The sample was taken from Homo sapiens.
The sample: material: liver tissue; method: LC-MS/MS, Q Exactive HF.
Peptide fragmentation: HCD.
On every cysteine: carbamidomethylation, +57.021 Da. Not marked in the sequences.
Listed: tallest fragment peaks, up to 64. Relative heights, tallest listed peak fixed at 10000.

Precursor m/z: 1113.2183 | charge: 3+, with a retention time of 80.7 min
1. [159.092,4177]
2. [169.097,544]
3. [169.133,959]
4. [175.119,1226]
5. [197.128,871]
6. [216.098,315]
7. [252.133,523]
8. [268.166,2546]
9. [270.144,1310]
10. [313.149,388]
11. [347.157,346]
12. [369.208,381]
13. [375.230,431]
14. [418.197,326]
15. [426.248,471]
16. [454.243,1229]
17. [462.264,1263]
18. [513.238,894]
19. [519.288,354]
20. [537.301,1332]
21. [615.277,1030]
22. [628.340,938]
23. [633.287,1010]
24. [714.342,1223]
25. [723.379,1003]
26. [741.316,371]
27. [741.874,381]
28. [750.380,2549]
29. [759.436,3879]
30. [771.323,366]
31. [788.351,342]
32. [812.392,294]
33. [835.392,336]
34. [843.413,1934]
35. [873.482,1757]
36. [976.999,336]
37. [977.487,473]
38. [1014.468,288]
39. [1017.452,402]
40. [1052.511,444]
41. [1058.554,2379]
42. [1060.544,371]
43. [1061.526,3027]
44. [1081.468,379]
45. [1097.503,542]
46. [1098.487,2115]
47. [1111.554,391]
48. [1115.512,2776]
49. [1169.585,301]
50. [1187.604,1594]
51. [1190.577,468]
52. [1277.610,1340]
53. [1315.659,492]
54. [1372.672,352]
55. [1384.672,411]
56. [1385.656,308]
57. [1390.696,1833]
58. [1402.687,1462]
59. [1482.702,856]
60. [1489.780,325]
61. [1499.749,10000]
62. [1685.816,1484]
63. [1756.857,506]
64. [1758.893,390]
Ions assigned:
175.119: y1 +R
375.230: y3 +SI
462.264: y4 +S
759.436: y7 +PSL
873.482: y8 +N
1058.554: y10 +GQ
1187.604: y11 +E
1315.659: y12 +Q
1402.687: y13 +S
1499.749: y14 +P
750.380: y14++
1685.816: y15 +W
843.413: y15++
1756.857: y16 +A
976.999: y18++ +PV
1111.554: y21++ +PAT
788.351: b7
1115.512: b10 +NNV
1384.672: b13 +PAT
1169.585: y11-H2O
1385.656: y13-NH3
1482.702: y14-NH3
741.874: y14-NH3++
771.323: b7-NH3
1097.503: b10-H2O
1098.487: b10-NH3
169.097: int(PA)
169.133: int(VP-CO)
197.128: int(VP)
216.098: int(SQ)
252.133: int(PAT-H2O)
268.166: int(VPA)
270.144: int(PAT)
313.149: int(PSQ)
454.243: int(PVAW)
537.301: int(PATPVA)
159.092: imm W
Shortlist: {"TSDWLNANNVPATPVAWPSQEGQNPSLSSIR selected as M+1": "strong"}
Molecular formula: C145H222N42O49 | Intensity explained: 74% | Backbone bonds with an ion: 15 of 30 | Taxon: Homo sapiens | Measured neutral mass: 3336.633 Da (M+1 peak)